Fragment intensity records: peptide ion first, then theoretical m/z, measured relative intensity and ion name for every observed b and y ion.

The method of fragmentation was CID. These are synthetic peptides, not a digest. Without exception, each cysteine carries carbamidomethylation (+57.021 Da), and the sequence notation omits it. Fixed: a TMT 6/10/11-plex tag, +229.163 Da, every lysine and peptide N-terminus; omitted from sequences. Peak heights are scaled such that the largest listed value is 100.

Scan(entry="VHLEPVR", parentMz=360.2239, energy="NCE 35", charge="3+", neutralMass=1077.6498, mz=[175.119,186.124,233.652,274.187,290.194,307.187,329.239,371.240,375.716,403.242,452.776,466.298,500.283,579.382,613.367,708.424], rel_int=[10,7,23,2,34,8,10,100,2,3,2,89,28,5,8,3], ion=["y1","y3++","b2++","y2","b3++","y5++","b1","y3","y6++","b5++","b6++","b2","y4","b3","y5","b4"])

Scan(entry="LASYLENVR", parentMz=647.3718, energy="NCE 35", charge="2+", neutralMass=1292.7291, mz=[259.140,274.187,315.682,343.254,388.230,414.291,440.730,476.248,501.323,517.273,630.357,664.387,777.471,793.420,880.452,906.513,951.489,1020.556,1119.625], rel_int=[1,7,23,56,62,34,1,2,27,9,22,37,62,22,52,86,100,43,38], ion=["y4++","y2","y5++","b1","y3","b2","y7++","y8++","b3","y4","y5","b4","b5","y6","y7","b6","y8","b7","b8"])

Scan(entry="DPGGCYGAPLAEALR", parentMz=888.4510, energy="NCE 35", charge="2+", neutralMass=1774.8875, mz=[345.197,359.240,488.283,499.271,556.293,559.320,672.404,716.323,769.457,840.494,879.387,897.515,936.408,1007.445,1060.579,1217.582,1220.609,1277.631,1288.619,1334.652,1417.662,1431.705,1488.699,1601.783], rel_int=[39,6,2,3,3,3,2,19,25,5,14,13,8,31,11,5,5,6,4,3,7,100,3,11], ion=["b1","y3","y4","b3","b4","y5","y6","b5","y7","y8","b6","y9","b7","b8","y10","b10","y11","y12","b11","y13","b12","y14","b13","b14"])